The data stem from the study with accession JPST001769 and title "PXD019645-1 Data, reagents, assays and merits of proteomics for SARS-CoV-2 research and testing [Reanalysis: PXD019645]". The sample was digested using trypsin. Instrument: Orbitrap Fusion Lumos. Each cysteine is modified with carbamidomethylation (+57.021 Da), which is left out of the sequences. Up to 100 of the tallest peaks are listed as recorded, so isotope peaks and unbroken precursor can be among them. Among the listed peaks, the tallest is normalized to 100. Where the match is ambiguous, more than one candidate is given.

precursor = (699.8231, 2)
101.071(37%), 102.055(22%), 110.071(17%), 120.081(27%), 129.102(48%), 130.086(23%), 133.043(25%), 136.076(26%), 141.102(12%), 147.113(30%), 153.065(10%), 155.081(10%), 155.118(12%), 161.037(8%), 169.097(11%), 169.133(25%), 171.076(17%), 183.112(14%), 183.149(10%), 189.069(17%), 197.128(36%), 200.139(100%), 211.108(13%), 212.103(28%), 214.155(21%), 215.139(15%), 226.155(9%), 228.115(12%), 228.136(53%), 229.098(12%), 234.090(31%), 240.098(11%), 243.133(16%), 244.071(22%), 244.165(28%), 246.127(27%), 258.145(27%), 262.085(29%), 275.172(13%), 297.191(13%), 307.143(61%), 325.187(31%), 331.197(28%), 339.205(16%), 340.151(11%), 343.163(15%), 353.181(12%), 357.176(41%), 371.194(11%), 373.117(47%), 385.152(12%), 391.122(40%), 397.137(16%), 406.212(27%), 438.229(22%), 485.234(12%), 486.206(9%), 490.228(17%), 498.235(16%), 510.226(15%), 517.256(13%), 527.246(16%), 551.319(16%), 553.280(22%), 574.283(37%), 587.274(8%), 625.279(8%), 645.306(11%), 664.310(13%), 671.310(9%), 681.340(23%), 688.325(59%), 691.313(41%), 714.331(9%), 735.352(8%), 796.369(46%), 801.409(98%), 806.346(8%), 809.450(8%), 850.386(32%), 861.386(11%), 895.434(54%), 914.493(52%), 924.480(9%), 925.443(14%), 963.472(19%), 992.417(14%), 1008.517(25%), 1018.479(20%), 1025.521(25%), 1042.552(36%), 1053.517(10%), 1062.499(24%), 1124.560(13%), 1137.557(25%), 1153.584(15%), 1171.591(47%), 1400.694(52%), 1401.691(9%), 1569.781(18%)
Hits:
- CTEIVDQFVCK (confidence 0.99)
Calculated monoisotopic mass: 1397.6319 Da; Error: -0.2 ppm; Bonds covered: 9 of 10; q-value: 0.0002
Assignments: 101.07 imm. Q, 102.06 imm. E, 120.08 imm. F, 129.10 y1-H2O, 130.09 y1-NH3, 133.04 a1, 147.11 y1, 234.09 a2, 262.09 b2, 307.14 y2, 343.16 int(VDQ), 373.12 b3-H2O, 406.21 y3, 486.21 b4-H2O, 490.23 int(VDQF), 553.28 y4, 664.31 y5-NH3, 681.34 y5, 691.31 parent-NH3²⁺, 796.37 y6, 895.43 y7, 1008.52 y8, 1137.56 y9
Probably mixed in: NLEQILNGGESPK (2+, m/z 699.87): 228.14 b2, 244.17 y2, 331.20 y3, 357.18 b3, 485.23 b4, 574.28 y6, 688.33 y7, 801.41 y8, 914.49 y9, 1042.55 y10, 1171.59 y11